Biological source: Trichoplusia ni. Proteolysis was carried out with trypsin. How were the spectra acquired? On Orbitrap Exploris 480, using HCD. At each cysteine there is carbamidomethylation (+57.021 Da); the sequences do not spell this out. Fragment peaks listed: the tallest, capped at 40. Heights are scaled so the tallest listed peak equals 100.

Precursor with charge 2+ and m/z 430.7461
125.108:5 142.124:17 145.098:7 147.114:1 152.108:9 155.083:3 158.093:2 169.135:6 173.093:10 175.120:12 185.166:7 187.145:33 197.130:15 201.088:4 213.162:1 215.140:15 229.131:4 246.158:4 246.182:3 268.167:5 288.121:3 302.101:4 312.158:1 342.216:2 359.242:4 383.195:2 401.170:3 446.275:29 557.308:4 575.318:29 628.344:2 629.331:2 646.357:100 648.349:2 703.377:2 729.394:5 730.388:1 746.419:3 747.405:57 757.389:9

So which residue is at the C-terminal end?
R (arginine).

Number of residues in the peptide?
8 residues.

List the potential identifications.
1. LTAESLAR, secure, 99%

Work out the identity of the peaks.
646.357: y(6), 747.405: y(7), 187.145: a(2), 446.275: y(4), 575.318: y(5), 197.130: b(2)-H2O, 215.140: b(2), 175.120: y(1), 173.093: internal TA, 145.098: internal TA-CO, 268.167: b(3)-H2O, 729.394: y(7)-H2O, 229.131: y(2)-NH3, 557.308: y(5)-H2O, 359.242: y(3), 201.088: internal AE, 246.158: y(2), 288.121: internal AES, 155.083: internal TA-H2O, 628.344: y(6)-H2O, 629.331: y(6)-NH3, 158.093: y(1)-NH3, 342.216: y(3)-NH3

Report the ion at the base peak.
The peak at m/z 646.357 is y(6): the last 6 residues (AESLAR), charge 1+.

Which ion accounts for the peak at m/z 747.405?
The ion y(7) gives the peak at m/z 747.405; it corresponds to the last 7 residues (TAESLAR), charge 1+.

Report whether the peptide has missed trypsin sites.
No.

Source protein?
Kinesin-like protein KIF20B isoform X1 (LOC113499871, A0A7E5W7P1), residues 586 to 593.